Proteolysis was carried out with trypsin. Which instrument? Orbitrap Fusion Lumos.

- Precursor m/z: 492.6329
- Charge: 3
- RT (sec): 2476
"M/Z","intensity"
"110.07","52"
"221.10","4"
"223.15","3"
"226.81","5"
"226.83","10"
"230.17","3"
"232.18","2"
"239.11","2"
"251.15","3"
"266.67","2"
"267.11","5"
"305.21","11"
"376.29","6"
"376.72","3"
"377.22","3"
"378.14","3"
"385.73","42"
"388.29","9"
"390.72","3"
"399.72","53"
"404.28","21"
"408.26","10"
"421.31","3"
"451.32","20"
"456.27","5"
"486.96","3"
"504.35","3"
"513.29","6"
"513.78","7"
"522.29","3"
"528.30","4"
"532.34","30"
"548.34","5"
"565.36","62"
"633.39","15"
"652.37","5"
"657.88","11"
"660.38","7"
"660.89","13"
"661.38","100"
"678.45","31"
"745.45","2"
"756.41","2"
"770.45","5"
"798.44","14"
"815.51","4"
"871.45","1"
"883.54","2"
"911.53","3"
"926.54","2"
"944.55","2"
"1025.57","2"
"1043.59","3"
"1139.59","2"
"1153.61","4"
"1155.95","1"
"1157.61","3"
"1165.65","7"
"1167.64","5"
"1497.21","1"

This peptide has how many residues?
7 residues in total.

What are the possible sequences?
(+304.21)-VQEHLNK(+304.21) (near certain)

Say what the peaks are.
451.32 [y1] | 565.36 [y2] | 678.45 [y3] | 815.51 [y4] | 408.26 [y4++] | 944.55 [y5] | 404.28 [b1] | 532.34 [b2] | 661.38 [b3] | 798.44 [b4] | 399.72 [b4++] | 911.53 [b5] | 456.27 [b5++] | 1025.57 [b6] | 513.29 [b6++] | 548.34 [y2-NH3] | 926.54 [y5-H2O] | 528.30 [y6-NH3++] | 390.72 [b4-H2O++] | 376.29 [a1] | 504.35 [a2] | 633.39 [a3] | 770.45 [a4] | 883.54 [a5] | 486.96 [precursor-NH3+++] | 223.15 [HL-CO internal] | 239.11 [EH-CO internal] | 251.15 [HL internal] | 267.11 [EH internal] | 110.07 [immonium H] | 305.21 [cleaved tag]

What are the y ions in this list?
y1, y2, y3, y4 and y5.

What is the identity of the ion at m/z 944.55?
It is y5 at m/z 944.55: the last 5 residues (EHLNK), charge 1+.

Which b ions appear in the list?
b1, b2, b3, b4, b5 and b6.

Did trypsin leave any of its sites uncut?
No.